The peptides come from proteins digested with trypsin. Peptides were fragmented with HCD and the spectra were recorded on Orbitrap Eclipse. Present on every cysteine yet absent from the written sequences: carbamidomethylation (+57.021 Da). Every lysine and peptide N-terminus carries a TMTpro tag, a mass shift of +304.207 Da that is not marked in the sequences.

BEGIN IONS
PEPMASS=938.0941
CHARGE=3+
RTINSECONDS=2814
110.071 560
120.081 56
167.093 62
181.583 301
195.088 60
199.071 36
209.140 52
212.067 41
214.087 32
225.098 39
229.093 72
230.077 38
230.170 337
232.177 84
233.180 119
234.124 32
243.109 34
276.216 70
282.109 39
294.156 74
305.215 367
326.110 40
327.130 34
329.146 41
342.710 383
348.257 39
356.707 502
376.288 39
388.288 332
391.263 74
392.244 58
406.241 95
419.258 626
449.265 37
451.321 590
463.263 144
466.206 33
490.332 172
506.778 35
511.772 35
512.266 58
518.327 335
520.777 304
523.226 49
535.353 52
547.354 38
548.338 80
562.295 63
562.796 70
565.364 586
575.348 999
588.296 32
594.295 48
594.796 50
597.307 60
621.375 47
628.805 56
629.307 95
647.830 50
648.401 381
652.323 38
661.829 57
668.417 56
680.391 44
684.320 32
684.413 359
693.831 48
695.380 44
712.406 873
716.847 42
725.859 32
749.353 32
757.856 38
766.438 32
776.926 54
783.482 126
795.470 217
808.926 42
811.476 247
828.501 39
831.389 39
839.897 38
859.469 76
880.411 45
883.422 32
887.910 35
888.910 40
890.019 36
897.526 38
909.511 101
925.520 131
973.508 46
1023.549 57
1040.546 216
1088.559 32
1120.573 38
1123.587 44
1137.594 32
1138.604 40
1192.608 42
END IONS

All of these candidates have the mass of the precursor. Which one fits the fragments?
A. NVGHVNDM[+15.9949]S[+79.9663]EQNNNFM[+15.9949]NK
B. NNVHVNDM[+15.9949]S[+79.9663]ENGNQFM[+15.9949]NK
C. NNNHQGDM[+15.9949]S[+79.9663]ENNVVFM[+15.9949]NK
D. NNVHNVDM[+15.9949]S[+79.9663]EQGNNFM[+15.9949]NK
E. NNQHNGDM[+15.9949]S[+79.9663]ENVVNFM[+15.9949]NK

Best fit: A

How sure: firm, 99%
Matched peaks: 575.348 b_3, 712.406 b_4, 419.258 b_1, 451.321 y_1, 565.364 y_2, 110.071 immonium H, 356.707 b_4^2, 648.401 y_3-CH4SO, 305.215 intact tag, 684.413 a_4, 518.327 b_2, 520.777 b_7^2, 811.476 b_5, 795.470 y_4-CH4SO, 1040.546 b_7, 490.332 a_2, 463.263 b_6^2, 925.520 b_6, 783.482 a_5, 909.511 y_5-CH4SO, 406.241 b_5^2, 548.338 y_2-NH3, 859.469 y_4, 391.263 a_1, 294.156 VGH internal, 229.093 NN internal, 167.093 GH-CO internal, 195.088 GH internal, 512.266 b_7-NH3^2, 1023.549 y_6-CH4SO, 628.805 b_9-H3PO4^2, 120.081 immonium F, 594.796 b_8^2 isotope, 594.295 b_8^2, 973.508 y_5, 1123.587 b_8-CH4SO, 695.380 b_4-NH3, 329.146 VND internal, 1138.604 y_7-CH4SO isotope, 897.526 a_6, 547.354 a_3, 230.077 ND internal, 511.772 b_7-H2O^2, 243.109 QN internal, 466.206 HVND internal, 1137.594 y_7-CH4SO